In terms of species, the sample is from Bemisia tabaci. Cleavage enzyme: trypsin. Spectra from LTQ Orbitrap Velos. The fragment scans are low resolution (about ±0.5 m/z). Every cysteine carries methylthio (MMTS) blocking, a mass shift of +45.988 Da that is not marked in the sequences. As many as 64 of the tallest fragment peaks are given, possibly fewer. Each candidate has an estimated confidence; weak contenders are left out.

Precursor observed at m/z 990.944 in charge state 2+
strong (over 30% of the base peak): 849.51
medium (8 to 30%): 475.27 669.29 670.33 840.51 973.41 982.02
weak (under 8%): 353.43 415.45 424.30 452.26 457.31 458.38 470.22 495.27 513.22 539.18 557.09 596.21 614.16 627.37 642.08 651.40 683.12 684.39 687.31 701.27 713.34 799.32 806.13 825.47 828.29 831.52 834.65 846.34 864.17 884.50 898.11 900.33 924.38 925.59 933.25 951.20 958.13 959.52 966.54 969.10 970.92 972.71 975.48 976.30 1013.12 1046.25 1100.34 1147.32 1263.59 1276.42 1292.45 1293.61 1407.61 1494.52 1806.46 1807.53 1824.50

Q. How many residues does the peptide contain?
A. It has 19 residues.

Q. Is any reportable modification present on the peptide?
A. Yes, the peptide bears cyclisation to pyroglutamate on the N-terminus.

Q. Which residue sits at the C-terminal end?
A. R, that is, arginine.

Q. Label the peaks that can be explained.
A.
mz,ion
452.26,b5-H2O
457.31,y4-H2O
470.22,b5
475.27,y4
539.18,b6-H2O
557.09,b6
596.21,b7-H2O
614.16,b7
669.29,y6-H2O
683.12,b8-H2O
687.31,y6
701.27,b8
799.32,y7-NH3
840.51,y16-H2O++
846.34,b9-H2O
849.51,y16++
864.17,b9
900.33,y8-NH3
933.25,b10-H2O
951.20,b10
982.02,precursor-H2O++
1147.32,b12-H2O
1263.59,y11-NH3
1276.42,b13-H2O
1407.61,y13-NH3

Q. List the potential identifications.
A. (pyro)-QGDSVSGSYSLTEPDGSRR
Match probability: 0.99

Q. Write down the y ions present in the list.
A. y4, y6 and y16.

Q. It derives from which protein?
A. Cuticle protein (BEMITA_LOCUS4200, A0A9P0C7I8), residues 125 to 143.

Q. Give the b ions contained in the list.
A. b5, b6, b7, b8, b9 and b10.